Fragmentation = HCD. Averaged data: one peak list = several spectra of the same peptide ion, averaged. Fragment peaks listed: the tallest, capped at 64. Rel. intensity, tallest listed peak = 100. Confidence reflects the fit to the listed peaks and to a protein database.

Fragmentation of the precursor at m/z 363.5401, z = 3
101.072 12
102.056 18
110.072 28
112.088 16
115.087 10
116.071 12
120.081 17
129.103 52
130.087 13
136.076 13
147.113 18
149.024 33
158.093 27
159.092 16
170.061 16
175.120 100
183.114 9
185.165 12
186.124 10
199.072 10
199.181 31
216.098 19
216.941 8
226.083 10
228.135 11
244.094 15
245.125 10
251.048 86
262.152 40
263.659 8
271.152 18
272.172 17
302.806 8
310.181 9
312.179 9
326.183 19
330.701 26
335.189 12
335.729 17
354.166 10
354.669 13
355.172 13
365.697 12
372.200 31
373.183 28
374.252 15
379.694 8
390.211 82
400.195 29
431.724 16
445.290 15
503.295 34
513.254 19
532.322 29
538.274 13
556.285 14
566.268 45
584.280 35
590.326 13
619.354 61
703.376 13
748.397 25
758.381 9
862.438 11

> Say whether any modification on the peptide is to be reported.
No, there is none to report.

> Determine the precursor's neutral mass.
The expression (m/z − 1.00728) × 3 evaluates to 1087.598 Da.

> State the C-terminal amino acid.
Arginine (R)

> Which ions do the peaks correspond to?
102.056 E immonium, 112.088 R-NH3 immonium, 158.093 y1-NH3, 175.120 y1, 199.181 a2, 310.181 y6^2, 365.697 y7-H2O^2, 374.252 y3, 431.724 y8^2, 445.290 y4, 532.322 y5, 619.354 y6, 748.397 y7, 862.438 y8

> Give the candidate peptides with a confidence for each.
* ILNESSAAKR (confidence 99%)

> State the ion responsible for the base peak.
The signal at m/z 175.120 is annotated y1: the last residue (R), charge 1+.

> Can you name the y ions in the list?
y1, y3, y4, y5, y6, y7 and y8.

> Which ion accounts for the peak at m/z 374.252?
The peak at m/z 374.252 comes from y3, that is, the last 3 residues (AKR), charge 1+.